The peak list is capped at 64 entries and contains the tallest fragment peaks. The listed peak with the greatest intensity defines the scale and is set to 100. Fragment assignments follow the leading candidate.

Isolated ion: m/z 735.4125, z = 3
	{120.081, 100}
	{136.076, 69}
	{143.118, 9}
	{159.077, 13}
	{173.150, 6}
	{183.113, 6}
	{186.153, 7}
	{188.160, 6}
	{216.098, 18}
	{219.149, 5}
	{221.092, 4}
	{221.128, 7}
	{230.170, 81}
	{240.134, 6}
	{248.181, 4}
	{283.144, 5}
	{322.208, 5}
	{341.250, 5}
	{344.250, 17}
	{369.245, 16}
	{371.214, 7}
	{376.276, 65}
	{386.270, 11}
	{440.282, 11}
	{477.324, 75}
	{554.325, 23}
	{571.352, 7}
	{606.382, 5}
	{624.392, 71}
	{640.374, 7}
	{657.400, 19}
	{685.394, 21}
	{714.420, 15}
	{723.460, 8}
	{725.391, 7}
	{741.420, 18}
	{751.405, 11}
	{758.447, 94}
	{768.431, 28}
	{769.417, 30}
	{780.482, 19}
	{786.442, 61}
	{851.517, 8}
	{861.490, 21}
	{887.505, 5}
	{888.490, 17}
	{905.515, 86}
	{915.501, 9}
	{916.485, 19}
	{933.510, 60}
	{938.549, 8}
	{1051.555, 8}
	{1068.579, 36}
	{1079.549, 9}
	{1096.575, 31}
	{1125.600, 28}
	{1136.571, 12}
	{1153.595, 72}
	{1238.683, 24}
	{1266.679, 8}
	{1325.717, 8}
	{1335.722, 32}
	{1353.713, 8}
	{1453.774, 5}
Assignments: 120.081 -> imm(F); 136.076 -> imm(Y); 159.077 -> int. SA; 216.098 -> int. NT; 221.092 -> int. YG; 230.170 -> cleaved tag; 376.276 -> y1; 386.270 -> b1; 440.282 -> b2-NH3; 477.324 -> y2; 554.325 -> b3-NH3; 571.352 -> b3; 606.382 -> y3-H2O; 624.392 -> y3; 657.400 -> a4; 685.394 -> b4; 723.460 -> y4; 758.447 -> a5; 768.431 -> b5-H2O; 769.417 -> b5-NH3; 780.482 -> y5; 786.442 -> b5; 851.517 -> y6; 905.515 -> a6; 915.501 -> b6-H2O; 916.485 -> b6-NH3; 933.510 -> b6; 938.549 -> y7; 1068.579 -> a7; 1079.549 -> b7-NH3; 1096.575 -> b7; 1125.600 -> a8; 1136.571 -> b8-NH3; 1153.595 -> b8; 1238.683 -> a9; 1266.679 -> b9; 1325.717 -> a10; 1353.713 -> b10
Suggested sequence: (tmt)-RANNTFYGLSAGVFTK(tmt) 99%
Modifications: a TMT 6/10/11-plex tag on the N-terminus and a TMT 6/10/11-plex tag on K16
Calculated monoisotopic mass: 2203.2155 Da
Error: +0.1 ppm
Cleavages seen: 14 of 15
Precursor neutral mass: 2203.216 Da

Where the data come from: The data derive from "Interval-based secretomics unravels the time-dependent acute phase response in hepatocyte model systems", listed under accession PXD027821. The biological material was derived from Homo sapiens. Experimental condition: material: secretome (cell culture supernatant). Cleavage enzyme: trypsin. Mass spectrometer used: Q Exactive.